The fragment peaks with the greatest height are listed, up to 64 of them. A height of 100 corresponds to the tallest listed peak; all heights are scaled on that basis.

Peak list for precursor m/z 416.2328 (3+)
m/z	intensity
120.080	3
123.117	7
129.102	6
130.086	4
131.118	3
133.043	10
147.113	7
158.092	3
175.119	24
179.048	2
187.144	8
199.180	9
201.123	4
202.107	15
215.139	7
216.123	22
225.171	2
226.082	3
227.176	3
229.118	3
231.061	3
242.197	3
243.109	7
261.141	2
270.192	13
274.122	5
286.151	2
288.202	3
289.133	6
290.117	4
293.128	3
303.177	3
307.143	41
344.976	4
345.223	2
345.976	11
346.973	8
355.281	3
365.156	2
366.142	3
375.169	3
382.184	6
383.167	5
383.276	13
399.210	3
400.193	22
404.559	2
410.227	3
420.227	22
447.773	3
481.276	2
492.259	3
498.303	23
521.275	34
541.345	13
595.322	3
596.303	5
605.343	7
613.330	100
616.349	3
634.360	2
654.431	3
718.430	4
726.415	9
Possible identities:
- RILDDLTLC[Carbamidomethyl]K: very high, 99%
Modifications: carbamidomethylation on C9
Formula: C53H95N15O17S
Calculated mass: 1245.6751 Da
Precursor error: +1.2 ppm
Measured neutral mass: 1245.677 Da
Fragment matches:
ion	m/z
y1-H2O	129.102
y1-NH3	130.086
C(cam) immonium	133.043
y1	147.113
internal LT-CO	187.144
internal IL-CO	199.180
internal LD-CO	201.123
internal LT	215.139
internal IL	227.176
internal LD	229.118
internal DD	231.061
a2	242.197
y4²⁺	261.141
b2	270.192
internal LC[Carbamidomethyl]	274.122
y2-H2O	289.133
y2-NH3	290.117
y2	307.143
a3	355.281
internal TLC[Carbamidomethyl]	375.169
b3	383.276
p-H2O³⁺	410.227
y3	420.227
b4-NH3	481.276
b4	498.303
y4	521.275
b5-H2O	595.322
b5-NH3	596.303
b5	613.330
y5-H2O	616.349
y5	634.360
b6	726.415

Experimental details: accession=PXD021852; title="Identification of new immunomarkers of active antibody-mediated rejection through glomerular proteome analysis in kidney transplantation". Sample organism: Homo sapiens. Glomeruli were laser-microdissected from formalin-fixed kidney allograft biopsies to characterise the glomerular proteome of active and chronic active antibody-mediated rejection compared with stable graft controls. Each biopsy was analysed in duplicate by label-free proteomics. Experimental condition: material: laser-microdissected glomeruli from FFPE kidney allograft biopsy. Enzymatic digestion was performed using trypsin. Acquired on Orbitrap Fusion Lumos.